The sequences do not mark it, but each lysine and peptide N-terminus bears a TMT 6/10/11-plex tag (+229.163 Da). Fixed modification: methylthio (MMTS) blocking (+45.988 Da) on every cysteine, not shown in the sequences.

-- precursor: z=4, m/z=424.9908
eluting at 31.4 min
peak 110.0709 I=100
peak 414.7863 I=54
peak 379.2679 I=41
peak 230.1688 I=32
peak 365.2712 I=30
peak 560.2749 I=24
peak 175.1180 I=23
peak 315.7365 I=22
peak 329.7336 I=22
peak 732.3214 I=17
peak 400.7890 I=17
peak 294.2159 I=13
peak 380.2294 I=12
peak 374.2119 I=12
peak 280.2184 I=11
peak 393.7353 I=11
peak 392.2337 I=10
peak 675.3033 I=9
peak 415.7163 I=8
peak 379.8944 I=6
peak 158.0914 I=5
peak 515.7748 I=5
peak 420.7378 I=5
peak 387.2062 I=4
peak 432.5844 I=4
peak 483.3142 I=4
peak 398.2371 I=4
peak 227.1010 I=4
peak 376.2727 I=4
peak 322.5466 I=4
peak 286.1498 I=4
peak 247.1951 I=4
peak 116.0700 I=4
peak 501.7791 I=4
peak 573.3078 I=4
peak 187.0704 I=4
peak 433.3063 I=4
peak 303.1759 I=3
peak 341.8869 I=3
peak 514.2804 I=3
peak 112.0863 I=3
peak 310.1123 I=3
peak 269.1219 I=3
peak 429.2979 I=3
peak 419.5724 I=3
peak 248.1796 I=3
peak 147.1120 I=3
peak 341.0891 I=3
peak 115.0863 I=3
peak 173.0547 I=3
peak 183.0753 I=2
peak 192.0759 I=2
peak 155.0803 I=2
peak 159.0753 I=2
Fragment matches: 175.1180 is y1; 303.1759 is y2; 374.2119 is y3; 560.2749 is y5; 675.3033 is y6; 732.3214 is y7; 294.2159 is b1²⁺; 329.7336 is b2²⁺; 379.2679 is b3²⁺; 414.7863 is b4²⁺; 483.3142 is b5²⁺; 322.5466 is b5³⁺; 379.8944 is b7³⁺; 158.0914 is y1-NH3; 286.1498 is y2-NH3; 420.7378 is prec-NH3⁴⁺; 159.0753 is internal-GE-CO; 173.0547 is internal-GD; 187.0704 is internal-GE; 310.1123 is internal-HGD; 110.0709 is immonium H; 112.0863 is immonium R-NH3; 230.1688 is whole tag
Assignment: KAVAHGDGEAQR, 99%
Precursor error: -4.8 ppm; Matched intensity: 66%; Neutral mass: 1695.934 Da; Stretches of unproven order: G8-E9

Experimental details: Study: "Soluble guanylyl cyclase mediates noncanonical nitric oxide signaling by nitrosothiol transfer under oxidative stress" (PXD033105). Species listed for the study: Mus musculus and Rattus norvegicus. The protease here was trypsin. The instrument used was Q Exactive HF.